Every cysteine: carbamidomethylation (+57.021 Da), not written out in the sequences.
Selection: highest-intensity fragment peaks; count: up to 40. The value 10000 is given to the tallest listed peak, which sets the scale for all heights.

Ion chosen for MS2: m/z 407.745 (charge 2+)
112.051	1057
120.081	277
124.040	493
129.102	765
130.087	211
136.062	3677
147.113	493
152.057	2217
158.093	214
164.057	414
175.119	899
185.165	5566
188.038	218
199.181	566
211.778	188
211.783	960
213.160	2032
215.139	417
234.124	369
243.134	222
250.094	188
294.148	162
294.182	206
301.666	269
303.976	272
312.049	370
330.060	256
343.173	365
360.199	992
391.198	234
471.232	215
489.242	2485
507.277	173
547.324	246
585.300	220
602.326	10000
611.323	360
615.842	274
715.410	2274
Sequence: VLLENAR
Estimated confidence: 99%
Other possibilities: none
Modified residues: none
Calculated monoisotopic mass: 813.4709 Da
Share of listed intensity explained: 64%
Bonds covered: 5 of 6
Protein: F-box only protein 41 (Fbxo41, Q6NS60)
Order not fixed by the main ion series: N5-A6
Assignments:
112.051	1057 <?>
120.081	277 <?>
124.040	493 <?>
129.102	765 <?>
130.087	211 <?>
136.062	3677 <?>
147.113	493 <?>
152.057	2217 <?>
158.093	214 <y1-NH3>
164.057	414 <?>
175.119	899 <y1>
185.165	5566 <a2>
188.038	218 <?>
199.181	566 <?>
211.778	188 <?>
211.783	960 <?>
213.160	2032 <b2>
215.139	417 <internal LE-CO>
234.124	369 <?>
243.134	222 <internal LE>
250.094	188 <?>
294.148	162 <?>
294.182	206 <?>
301.666	269 <y5^2>
303.976	272 <?>
312.049	370 <?>
330.060	256 <?>
343.173	365 <y3-NH3>
360.199	992 <y3>
391.198	234 <?>
471.232	215 <y4-H2O>
489.242	2485 <y4>
507.277	173 <?>
547.324	246 <?>
585.300	220 <y5-NH3>
602.326	10000 <y5>
611.323	360 <?>
615.842	274 <?>
715.410	2274 <y6>

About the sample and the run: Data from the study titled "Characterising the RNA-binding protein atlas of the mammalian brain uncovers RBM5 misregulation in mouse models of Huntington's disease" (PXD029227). Source organism: Mus musculus. Recorded for this sample: material: brain hemisphere dissociated cells; genotype: wild type (R6/2 littermate); treatment: not cross-linked; extract: oligo(dT) pull-down of RNA-bound peptides; method: Q Exactive HF, C18 nanoLC, DDA. The peptides result from digestion with trypsin. Fragmentation: HCD.